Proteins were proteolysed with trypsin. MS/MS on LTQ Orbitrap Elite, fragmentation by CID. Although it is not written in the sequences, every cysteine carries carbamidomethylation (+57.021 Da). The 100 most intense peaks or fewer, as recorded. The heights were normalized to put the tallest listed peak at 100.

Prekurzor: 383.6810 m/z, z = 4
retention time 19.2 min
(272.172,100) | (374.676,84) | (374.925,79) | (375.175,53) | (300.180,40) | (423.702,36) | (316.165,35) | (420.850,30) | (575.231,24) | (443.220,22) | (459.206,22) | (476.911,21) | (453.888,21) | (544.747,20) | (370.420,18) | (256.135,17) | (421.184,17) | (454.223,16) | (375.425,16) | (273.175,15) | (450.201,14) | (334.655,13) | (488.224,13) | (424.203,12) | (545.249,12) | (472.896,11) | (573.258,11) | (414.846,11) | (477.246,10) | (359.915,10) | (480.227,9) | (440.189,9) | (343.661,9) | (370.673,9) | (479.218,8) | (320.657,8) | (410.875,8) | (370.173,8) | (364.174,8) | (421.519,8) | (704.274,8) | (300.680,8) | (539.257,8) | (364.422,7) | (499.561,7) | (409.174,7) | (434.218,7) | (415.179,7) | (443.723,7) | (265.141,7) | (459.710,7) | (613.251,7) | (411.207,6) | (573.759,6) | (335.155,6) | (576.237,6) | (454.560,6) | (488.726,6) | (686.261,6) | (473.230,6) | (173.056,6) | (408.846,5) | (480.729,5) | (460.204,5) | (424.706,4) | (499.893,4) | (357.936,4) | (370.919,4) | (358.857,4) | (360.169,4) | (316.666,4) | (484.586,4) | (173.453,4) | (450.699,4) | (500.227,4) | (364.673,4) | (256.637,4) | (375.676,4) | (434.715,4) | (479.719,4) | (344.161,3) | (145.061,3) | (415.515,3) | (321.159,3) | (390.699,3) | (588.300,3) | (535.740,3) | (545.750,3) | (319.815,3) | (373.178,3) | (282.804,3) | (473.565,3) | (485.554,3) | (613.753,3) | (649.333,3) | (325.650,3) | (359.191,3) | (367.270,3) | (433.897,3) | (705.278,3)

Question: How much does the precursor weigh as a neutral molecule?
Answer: 1530.695 Da. Working: subtract the proton mass 1.00728 from the m/z, then multiply by 4.

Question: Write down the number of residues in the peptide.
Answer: Residues: 13.

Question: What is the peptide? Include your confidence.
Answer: DGERVETDKDDPR (almost certain, 99%)

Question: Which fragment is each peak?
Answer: 145.061 a_2; 173.056 b_2; 272.172 y_2; 273.175 y_2+i; 282.804 y_7³⁺; 334.655 b_6-H2O²⁺; 335.155 b_6-H2O²⁺+i; 343.661 b_6²⁺; 344.161 b_6²⁺+i; 364.174 y_6-H2O²⁺; 364.673 y_6-H2O²⁺+i; 370.173 y_3-NH3; 373.178 y_6²⁺; 410.875 y_10³⁺; 411.207 y_10³⁺+i; 420.850 b_11³⁺; 421.184 b_11³⁺+i; 421.519 b_11³⁺+2i; 423.702 y_7²⁺; 424.203 y_7²⁺+i; 424.706 y_7²⁺+2i; 440.189 b_4-H2O; 453.888 y_11³⁺; 454.223 y_11³⁺+i; 454.560 y_11³⁺+2i; 460.204 internal TDKD; 472.896 y_12³⁺; 473.230 y_12³⁺+i; 473.565 y_12³⁺+2i; 479.218 y_8-H2O²⁺; 479.719 y_8-H2O²⁺+i; 488.224 y_8²⁺; 488.726 y_8²⁺+i; 539.257 b_5-H2O; 573.258 b_10²⁺; 573.759 b_10²⁺+i

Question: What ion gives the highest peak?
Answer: The peak at m/z 272.172 is assigned to y_2, which represents the last 2 residues (PR), charge 1+.

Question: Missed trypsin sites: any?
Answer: 2 left uncut: after R4 and K9.